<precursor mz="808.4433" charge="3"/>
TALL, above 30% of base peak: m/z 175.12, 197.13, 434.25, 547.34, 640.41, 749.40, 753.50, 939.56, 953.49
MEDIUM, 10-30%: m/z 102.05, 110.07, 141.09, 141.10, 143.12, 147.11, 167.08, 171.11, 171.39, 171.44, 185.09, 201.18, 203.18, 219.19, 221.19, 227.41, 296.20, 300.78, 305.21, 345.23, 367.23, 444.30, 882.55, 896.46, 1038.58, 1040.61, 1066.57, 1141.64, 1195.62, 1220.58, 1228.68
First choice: [+304.2054]-ELSDFGLESTTGEIPVVAVR
ID confidence: 90%
Competing matches: none
Mods: an iTRAQ 8-plex tag on the N-terminus
Monoisotopic mass: 2422.2898 Da
Intensity explained: 76%
Bond coverage: 16 of 19
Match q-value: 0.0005
Precursor neutral mass: 2422.308 Da
Specificity: one end was not made by the enzyme
Order taken from the database: S3-D4, P15-V16, A18-V19
Assignments:
102.05,E immonium
143.12,internal-GL-CO
171.11,internal-GL
175.12,y1
197.13,internal-PV
296.20,internal-PVV
305.21,tag ion
345.23,y3
367.23,internal-PVVA
434.25,b1
444.30,y4
547.34,b2
640.41,y6
749.40,b4
753.50,y7
882.55,y8
896.46,b5
939.56,y9
953.49,b6
1038.58,a7
1040.61,y10
1066.57,b7
1141.64,y11
1195.62,b8
1228.68,y12

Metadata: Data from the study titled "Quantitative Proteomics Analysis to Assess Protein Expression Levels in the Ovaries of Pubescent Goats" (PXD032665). Material from Capra hircus was analysed. Recorded for this sample: strain: Anhui white goat; material: ovary; itraq mix: prepubertal and pubertal ovaries. Cleavage enzyme: trypsin. Data acquired on Q Exactive HF.